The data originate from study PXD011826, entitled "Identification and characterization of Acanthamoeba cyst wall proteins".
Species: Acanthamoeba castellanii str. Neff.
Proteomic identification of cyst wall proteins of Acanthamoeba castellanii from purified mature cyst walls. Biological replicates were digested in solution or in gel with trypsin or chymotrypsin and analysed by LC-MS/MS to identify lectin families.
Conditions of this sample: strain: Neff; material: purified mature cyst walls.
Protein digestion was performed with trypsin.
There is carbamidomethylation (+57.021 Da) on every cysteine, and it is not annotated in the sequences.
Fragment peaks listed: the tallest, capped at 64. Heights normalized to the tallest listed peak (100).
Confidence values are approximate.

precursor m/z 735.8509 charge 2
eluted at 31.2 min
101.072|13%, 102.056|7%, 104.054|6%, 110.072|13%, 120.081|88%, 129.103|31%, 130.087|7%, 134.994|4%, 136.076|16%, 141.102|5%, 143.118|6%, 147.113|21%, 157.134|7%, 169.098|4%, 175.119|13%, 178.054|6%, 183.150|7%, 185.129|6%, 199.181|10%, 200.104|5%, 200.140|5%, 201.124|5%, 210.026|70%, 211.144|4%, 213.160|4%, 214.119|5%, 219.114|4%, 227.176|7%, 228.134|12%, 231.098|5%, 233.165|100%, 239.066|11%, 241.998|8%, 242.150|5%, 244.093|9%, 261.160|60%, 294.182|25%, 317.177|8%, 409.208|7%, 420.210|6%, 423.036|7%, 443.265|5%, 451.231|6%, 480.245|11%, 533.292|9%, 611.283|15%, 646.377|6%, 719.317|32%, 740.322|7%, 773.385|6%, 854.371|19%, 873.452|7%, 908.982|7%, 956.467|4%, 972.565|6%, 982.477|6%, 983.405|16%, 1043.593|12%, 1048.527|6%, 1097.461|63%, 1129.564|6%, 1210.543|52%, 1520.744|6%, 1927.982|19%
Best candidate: FLLNENEMADFK
Match probability: 99%
Mods: none; Chemical formula: C66H99N15O21S; Theoretical neutral mass: 1469.6861 Da; Precursor error: +0.8 ppm; Intensity explained: 60%; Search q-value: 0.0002; Observed mass: 1469.687 Da; Residues the ladder does not order: F1-L2
Matched peaks: 233.165 [a2], 120.081 [immonium F], 1097.461 [y9], 261.160 [b2], 1210.543 [y10], 129.103 [y1-H2O], 294.182 [y2], 147.113 [y1], 854.371 [y7], 983.405 [y8], 611.283 [y5], 228.134 [internal LN], 480.245 [y4], 199.181 [internal LL-CO], 244.093 [internal NE], 130.087 [y1-NH3], 227.176 [internal LL], 409.208 [y3], 102.056 [immonium E], 740.322 [y6], 104.054 [immonium M], 200.140 [internal LN-CO]